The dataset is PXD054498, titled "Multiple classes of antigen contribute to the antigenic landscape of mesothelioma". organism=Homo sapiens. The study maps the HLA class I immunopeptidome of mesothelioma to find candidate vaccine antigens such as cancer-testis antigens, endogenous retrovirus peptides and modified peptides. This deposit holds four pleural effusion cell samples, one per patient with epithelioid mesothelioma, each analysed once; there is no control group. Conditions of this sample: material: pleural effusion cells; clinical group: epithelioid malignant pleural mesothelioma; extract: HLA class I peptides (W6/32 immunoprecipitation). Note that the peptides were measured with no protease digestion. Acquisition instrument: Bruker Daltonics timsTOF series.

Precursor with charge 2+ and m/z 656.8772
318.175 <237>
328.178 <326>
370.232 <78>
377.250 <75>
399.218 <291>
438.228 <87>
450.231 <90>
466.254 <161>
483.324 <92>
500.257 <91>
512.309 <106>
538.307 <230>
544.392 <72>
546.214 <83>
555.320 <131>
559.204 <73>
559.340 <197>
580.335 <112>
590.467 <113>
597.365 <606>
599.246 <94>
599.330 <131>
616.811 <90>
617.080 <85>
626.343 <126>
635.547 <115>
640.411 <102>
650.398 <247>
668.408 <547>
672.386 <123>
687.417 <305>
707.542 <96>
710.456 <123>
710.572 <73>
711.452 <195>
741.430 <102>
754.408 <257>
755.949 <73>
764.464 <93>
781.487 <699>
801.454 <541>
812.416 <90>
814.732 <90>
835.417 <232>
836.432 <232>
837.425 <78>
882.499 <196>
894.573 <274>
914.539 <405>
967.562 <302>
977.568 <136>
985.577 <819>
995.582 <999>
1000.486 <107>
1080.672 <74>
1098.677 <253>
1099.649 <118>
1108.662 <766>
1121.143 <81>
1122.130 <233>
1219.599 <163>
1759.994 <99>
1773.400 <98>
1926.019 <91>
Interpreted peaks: 318.18 y2, 328.18 b3, 399.22 b4, 483.32 int(QKLL), 512.31 b5, 559.34 y4, 626.34 b6, 687.42 y5, 754.41 b7, 801.45 y6, 882.50 b8, 914.54 y7, 977.57 b9-H2O, 985.58 y8, 995.58 b9, 1080.67 a10, 1098.68 y9, 1108.66 b10
Top hit: DVIALNQKLLW
Estimated probability: 0.99
Not ruled out: nothing close
PTMs: none
Elemental formula: C62H101N15O16
Matched intensity: 46%
Backbone bonds with an ion: 9 of 10
Source protein: PI-PLC X domain-containing protein 1 (PLCXD1, Q9NUJ7)
Location: 312-322
Protein's organism: Homo sapiens
Order not shown by the fragments: D1-V2